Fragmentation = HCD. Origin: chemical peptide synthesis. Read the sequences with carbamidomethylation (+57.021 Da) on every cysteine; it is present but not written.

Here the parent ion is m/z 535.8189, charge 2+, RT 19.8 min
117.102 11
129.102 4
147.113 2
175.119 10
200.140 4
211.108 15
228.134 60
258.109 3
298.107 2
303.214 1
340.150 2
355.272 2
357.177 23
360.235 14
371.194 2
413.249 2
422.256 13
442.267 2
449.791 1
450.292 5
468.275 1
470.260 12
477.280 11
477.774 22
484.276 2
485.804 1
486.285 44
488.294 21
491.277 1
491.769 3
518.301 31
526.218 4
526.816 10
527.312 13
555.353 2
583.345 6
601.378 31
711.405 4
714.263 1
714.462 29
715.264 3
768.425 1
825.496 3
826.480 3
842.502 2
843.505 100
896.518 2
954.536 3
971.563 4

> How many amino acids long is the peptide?
Number of residues: 9.

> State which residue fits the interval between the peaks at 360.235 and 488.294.
The observed gap, 128.059, agrees with the residue mass of glutamine (Q), 128.059.

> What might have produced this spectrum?
VQELLQGKR (prob. 0.99)

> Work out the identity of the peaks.
  175.119 y1
  200.140 a2
  211.108 b2-NH3
  228.134 b2
  258.109 QE internal
  303.214 y2
  340.150 b3-NH3
  357.177 b3
  360.235 y3
  371.194 QEL internal
  413.249 y7-H2O^2
  422.256 y7^2
  442.267 a4
  470.260 b4
  477.280 y8-H2O^2
  477.774 y8-NH3^2
  484.276 QELL internal
  486.285 y8^2
  488.294 y4
  526.816 p-H2O^2
  527.312 p-NH3^2
  555.353 a5
  583.345 b5
  601.378 y5
  711.405 b6
  714.462 y6
  768.425 b7
  825.496 y7-H2O
  826.480 y7-NH3
  843.505 y7
  896.518 b8
  954.536 y8-NH3
  971.563 y8